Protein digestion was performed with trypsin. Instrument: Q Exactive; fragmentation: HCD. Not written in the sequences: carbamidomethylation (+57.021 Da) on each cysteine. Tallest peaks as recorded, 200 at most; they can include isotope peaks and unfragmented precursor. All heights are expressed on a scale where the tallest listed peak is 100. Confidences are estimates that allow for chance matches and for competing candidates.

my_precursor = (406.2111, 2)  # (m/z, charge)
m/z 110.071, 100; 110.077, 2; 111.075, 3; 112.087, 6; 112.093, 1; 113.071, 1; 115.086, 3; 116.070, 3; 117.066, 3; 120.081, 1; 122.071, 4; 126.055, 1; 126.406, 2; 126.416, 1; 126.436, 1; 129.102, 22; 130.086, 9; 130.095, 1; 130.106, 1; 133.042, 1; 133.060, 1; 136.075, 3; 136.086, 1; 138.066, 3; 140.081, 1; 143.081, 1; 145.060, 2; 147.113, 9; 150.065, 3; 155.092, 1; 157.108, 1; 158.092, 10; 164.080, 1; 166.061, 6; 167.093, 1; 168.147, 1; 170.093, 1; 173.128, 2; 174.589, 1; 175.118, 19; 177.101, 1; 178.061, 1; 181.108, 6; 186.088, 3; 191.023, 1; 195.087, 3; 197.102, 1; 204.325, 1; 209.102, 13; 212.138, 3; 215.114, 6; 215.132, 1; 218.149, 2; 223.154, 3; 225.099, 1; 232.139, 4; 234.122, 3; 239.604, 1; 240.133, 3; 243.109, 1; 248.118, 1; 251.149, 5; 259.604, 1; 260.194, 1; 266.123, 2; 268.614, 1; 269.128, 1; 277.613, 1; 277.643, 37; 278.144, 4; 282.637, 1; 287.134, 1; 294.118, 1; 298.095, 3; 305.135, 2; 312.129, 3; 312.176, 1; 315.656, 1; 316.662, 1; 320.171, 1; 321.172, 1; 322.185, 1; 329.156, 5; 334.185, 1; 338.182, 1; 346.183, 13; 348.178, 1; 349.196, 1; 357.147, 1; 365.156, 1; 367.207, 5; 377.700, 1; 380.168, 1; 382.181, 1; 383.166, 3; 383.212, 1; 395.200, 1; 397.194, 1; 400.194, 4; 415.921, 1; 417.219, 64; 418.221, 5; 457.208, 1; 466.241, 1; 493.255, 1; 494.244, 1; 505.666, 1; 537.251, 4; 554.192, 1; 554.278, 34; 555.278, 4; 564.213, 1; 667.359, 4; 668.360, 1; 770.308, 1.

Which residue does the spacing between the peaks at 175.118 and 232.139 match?
The residue matching the gap of 57.021 is glycine (G), residue mass 57.021.

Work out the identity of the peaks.
175.118 is y1 +R, 232.139 is y2 +G, 346.183 is y3 +N, 417.219 is y4 +A, 554.278 is y5 +H, 277.643 is y5^2, 667.359 is y6 +L, 334.185 is y6^2, 377.700 is y7^2 +S, 145.060 is b2 +GS, 395.200 is b4 +LH, 466.241 is b5 +A, 157.108 is y1-H2O, 158.092 is y1-NH3, 215.114 is y2-NH3, 329.156 is y3-NH3, 400.194 is y4-NH3, 537.251 is y5-NH3, 269.128 is y5-NH3^2, 240.133 is b3-H2O, 117.066 is a2, 367.207 is a4, 181.108 is internal-HA-CO, 186.088 is internal-AN, 209.102 is internal-HA, 223.154 is internal-LH-CO, 243.109 is internal-ANG, 251.149 is internal-LH, 320.171 is internal-SLH-H2O, 322.185 is internal-LHA, 338.182 is internal-SLH, 380.168 is internal-HANG, 110.071 is imm(H), 112.087 is imm(R-NH3), 111.075 is imm(H) iso1, 278.144 is y5^2 iso1, 418.221 is y4 iso1, 555.278 is y5 iso1, 668.360 is y6 iso1

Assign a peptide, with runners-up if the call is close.
- GSLHANGR 0.99

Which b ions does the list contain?
b2, b4 and b5.

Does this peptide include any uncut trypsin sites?
Zero missed sites.

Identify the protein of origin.
Ceruloplasmin (CP, P00450, Homo sapiens), residues 563 to 570.

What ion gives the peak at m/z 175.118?
You are looking at y1 at m/z 175.118, which corresponds to the last residue (R), charge 1+.